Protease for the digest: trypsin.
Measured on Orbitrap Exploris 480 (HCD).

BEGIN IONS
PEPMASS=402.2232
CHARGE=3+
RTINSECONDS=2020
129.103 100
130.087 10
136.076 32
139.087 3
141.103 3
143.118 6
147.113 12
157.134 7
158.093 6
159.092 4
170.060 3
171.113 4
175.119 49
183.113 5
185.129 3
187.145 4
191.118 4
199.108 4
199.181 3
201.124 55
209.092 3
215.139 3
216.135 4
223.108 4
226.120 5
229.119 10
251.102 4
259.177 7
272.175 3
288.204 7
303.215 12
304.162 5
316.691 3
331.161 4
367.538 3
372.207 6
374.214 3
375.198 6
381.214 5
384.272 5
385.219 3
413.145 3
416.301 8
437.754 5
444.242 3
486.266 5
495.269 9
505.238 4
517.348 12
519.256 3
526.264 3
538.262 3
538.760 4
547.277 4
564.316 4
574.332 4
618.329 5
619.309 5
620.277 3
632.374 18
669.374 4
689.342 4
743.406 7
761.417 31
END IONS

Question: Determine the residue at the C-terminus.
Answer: The residue is arginine (R).

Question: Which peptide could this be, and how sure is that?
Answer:
1. SKDIEDTLKR (very high, 99%)

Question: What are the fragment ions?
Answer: 175.119 = y(1)+; 761.417 = y(6)+; 632.374 = y(5)+; 303.215 = y(2)+; 517.348 = y(4)+; 495.269 = y(8)++; 416.301 = y(3)+; 743.406 = y(6)-H2O+; 259.177 = y(4)++; 372.207 = y(6)-H2O++; 158.093 = y(1)-NH3+; 486.266 = y(8)-H2O++; 381.214 = y(6)++; 437.754 = y(7)++; 216.135 = b(2)+; 331.161 = b(3)+; 199.108 = b(2)-NH3+; 316.691 = y(5)++; 444.242 = b(4)+

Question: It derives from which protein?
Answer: Nesprin-1 (A0A8R2LZE5), residues 5552 to 5561 (not unique: other genes encoding it, 8).

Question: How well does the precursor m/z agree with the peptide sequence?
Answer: Error in ppm: +1.5 (calculated m/z 402.2226).

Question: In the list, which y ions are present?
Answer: y1, y2, y3, y4, y5, y6, y7 and y8.